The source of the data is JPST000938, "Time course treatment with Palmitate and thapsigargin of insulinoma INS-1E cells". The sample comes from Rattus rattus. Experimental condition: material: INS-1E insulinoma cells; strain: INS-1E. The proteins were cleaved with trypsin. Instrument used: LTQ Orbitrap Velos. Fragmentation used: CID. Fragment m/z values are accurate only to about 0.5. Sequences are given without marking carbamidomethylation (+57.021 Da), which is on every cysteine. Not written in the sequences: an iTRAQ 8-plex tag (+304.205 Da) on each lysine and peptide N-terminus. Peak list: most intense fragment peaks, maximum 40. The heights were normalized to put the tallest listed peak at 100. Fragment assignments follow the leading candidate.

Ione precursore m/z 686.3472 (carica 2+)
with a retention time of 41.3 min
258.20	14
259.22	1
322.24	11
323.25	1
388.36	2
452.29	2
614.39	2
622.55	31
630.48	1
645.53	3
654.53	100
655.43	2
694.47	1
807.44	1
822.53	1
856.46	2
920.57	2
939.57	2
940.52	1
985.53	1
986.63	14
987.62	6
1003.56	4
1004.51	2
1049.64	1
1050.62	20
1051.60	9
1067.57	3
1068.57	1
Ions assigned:
  322.24 y2
  452.29 b1
  694.47 b3
  822.53 b4
  1050.62 b6
  1051.60 b6 iso1
Candidates, best first:
- M[Oxidation]LEQLDM[Oxidation]R	0.90
PTMs: oxidation on M1 and oxidation on M7
Mass error: -3.1 ppm
Cleavages seen: 4 of 7
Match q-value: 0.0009
Residues the ladder does not order: L2-E3, L5-D6, M7-R8